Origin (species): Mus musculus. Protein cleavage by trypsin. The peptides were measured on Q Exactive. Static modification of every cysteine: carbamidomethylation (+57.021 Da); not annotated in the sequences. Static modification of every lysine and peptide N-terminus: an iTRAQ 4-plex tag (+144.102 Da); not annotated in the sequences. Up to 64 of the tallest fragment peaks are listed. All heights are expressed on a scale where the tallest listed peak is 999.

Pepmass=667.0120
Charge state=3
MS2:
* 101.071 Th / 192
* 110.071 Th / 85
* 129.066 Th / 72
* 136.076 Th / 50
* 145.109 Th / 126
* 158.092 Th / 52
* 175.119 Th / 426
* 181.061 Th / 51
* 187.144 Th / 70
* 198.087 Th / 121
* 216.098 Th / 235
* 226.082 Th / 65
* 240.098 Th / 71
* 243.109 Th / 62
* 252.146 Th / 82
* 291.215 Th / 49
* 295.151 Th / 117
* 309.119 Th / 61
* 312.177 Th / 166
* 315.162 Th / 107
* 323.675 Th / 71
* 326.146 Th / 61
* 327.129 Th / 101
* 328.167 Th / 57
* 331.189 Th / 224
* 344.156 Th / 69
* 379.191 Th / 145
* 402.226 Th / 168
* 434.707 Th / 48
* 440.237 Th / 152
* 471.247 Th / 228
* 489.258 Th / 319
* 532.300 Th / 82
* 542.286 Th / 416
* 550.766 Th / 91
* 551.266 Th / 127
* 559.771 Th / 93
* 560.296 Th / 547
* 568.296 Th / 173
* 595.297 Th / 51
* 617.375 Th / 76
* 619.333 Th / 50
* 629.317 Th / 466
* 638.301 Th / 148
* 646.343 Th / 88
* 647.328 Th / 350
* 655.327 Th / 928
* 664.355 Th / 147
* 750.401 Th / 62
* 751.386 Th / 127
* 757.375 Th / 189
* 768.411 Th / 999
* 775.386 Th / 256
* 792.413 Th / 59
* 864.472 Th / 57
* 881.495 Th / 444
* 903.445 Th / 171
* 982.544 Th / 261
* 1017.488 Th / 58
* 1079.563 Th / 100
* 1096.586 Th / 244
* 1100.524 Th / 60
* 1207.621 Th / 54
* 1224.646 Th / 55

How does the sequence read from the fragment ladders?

For the precursor at m/z 667.0120 in charge state 3+, the neutral mass is 1998.014 Da.

y-ion series, C-terminus onward, starting at 19.018 (water plus a proton):
y1 175.119: +156.101 = R
y2 312.177: +137.058 = H
y3 440.237: +128.060 = Q
y4 568.296: +128.059 = Q
y5 655.327: +87.031 = S
y6 768.411: +113.084 = L/I
y7 881.495: +113.084 = L/I
y8 982.544: +101.049 = T
y9 1096.586: +114.042 = N
y10 1224.646: +128.060 = Q
From the end of the y ladder to the whole peptide (MH+): 774.38 = a gap, not read here

b series | from N-terminus | start H+ (1.007):
b1 331.189: +330.182 = W with the terminal +144.10
b2 402.226: +71.037 = A
b3 489.258: +87.032 = S
b4 560.296: +71.038 = A
b5 647.328: +87.032 = S
b6 775.386: +128.058 = Q
b7 903.445: +128.059 = Q
b8 1017.488: +114.043 = N

Answer: the peptide is WASASQQNTLLSQQHR, with calculated mass 1998.015 Da. Caveat: nothing in these steps tells L from I.

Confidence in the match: firm, 99%
Labelled peaks:
768.411 → y6
655.327 → y5
560.296 → b4
629.317 → b5-H2O
881.495 → y7
175.119 → y1
542.286 → b4-H2O
647.328 → b5
489.258 → b3
982.544 → y8
775.386 → b6
1096.586 → y9
216.098 → internal SQ
471.247 → b3-H2O
331.189 → b1
101.071 → immonium Q
757.375 → b6-H2O
568.296 → y4
903.445 → b7
402.226 → b2
312.177 → y2
440.237 → y3
638.301 → y5-NH3
551.266 → y4-NH3
751.386 → y6-NH3
145.109 → cleaved tag
198.087 → internal SQ-H2O
295.151 → y2-NH3
1079.563 → y9-NH3
110.071 → immonium H
532.300 → a4
344.156 → internal SQQ
750.401 → y6-H2O
243.109 → internal QN
326.146 → internal SQQ-H2O
1100.524 → b9-H2O
1017.488 → b8
328.167 → y5^2+
864.472 → y7-NH3
1224.646 → y10
1207.621 → y10-NH3
158.092 → y1-NH3
619.333 → a5